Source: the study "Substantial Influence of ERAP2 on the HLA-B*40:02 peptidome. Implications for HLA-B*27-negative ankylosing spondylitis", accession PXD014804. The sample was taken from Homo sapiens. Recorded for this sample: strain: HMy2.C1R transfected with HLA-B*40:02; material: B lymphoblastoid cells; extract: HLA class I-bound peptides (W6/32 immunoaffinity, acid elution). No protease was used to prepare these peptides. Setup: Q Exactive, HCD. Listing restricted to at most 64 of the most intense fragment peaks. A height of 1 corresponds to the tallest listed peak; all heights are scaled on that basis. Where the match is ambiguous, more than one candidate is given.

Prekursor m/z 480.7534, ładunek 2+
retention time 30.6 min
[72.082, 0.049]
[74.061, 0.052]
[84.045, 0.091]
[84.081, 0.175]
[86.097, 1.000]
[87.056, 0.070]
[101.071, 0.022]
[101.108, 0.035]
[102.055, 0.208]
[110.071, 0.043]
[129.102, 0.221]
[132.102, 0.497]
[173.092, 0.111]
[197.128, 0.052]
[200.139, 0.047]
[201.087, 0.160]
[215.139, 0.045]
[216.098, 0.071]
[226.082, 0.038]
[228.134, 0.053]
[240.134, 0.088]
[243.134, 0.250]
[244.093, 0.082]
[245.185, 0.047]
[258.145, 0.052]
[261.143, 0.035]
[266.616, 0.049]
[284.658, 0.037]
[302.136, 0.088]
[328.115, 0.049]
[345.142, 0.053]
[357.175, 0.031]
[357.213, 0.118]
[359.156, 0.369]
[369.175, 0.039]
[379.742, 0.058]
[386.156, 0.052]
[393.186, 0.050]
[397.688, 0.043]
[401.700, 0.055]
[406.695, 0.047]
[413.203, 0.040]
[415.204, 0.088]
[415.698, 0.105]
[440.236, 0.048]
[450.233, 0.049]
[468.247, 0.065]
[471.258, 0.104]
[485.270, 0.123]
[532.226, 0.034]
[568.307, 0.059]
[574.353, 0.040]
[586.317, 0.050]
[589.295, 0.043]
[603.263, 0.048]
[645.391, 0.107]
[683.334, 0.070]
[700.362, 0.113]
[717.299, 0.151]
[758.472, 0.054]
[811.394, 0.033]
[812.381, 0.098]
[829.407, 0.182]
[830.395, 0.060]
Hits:
1. KEVQTNEL	90%
2. KENLTNEL	10%
More than one sequence is compatible with the scan.
PTMs: none; Precursor error: -0.1 ppm; Intensity explained: 63%; Bond coverage: 6 of 7; Protein match: Band 4.1-like protein 2 (EPB41L2, O43491); Organism: Homo sapiens; Observed mass: 959.492 Da; Order not fixed by the main ion series: K1-E2
Fragment annotation under the best match: 132.102 -> y(1)+, 261.143 -> y(2)+, 258.145 -> b(2)+, 357.213 -> b(3)+, 485.270 -> b(4)+, 586.317 -> b(5)+, 700.362 -> b(6)+, 829.407 -> b(7)+, 415.204 -> b(7)++, 243.134 -> y(2)-H2O+, 357.175 -> y(3)-H2O+, 240.134 -> b(2)-H2O+, 468.247 -> b(4)-NH3+, 568.307 -> b(5)-H2O+, 284.658 -> b(5)-H2O++, 683.334 -> b(6)-NH3+, 811.394 -> b(7)-H2O+, 812.381 -> b(7)-NH3+, 406.695 -> b(7)-NH3++, 101.108 -> a(1)+, 200.139 -> internal VQ-CO, 216.098 -> internal TN, 226.082 -> internal NE-H2O, 228.134 -> internal VQ, 244.093 -> internal NE, 345.142 -> internal TNE, 72.082 -> imm. V, 74.061 -> imm. T, 84.045 -> imm. E-H2O, 84.081 -> imm. K-NH3, 86.097 -> imm. L/I, 87.056 -> imm. N, 101.071 -> imm. Q, 102.055 -> imm. E